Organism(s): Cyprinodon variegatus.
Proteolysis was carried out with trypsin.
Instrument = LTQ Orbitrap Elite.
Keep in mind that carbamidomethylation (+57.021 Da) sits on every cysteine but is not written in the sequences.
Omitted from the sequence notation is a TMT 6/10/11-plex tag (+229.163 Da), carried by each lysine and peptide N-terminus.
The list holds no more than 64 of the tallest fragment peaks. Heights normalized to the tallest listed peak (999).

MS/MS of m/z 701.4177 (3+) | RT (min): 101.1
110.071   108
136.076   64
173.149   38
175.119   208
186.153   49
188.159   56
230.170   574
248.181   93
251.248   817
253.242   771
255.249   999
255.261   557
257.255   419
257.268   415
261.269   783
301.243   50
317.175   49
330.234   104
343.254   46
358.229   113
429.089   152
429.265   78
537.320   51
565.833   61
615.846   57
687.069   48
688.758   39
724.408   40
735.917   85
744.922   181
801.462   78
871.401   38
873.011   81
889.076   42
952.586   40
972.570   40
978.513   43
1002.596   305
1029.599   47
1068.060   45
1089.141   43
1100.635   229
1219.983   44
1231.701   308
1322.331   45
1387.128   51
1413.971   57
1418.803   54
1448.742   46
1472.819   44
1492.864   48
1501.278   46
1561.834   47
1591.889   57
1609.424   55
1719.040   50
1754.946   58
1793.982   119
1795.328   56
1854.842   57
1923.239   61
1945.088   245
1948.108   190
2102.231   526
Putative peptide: QATKDAGTISGLNVLR (prob. 0.99)
Modifications: only the fixed ones; Formula: C85[13C]8H162N24[15N]2O28; Cleavages seen: 9 of 15; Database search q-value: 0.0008
Fragment annotation: {"175.119": "y1+", "230.170": "whole tag", "330.234": "a1+", "358.229": "b1+", "429.265": "b2+", "537.320": "b6++", "565.833": "b7++", "735.917": "b11-H2O++", "744.922": "b11++", "801.462": "b12++", "873.011": "y15++", "972.570": "y9+", "1002.596": "b5+", "1029.599": "y10+", "1100.635": "y11+", "1231.701": "b8+", "2102.231": "precursor+"}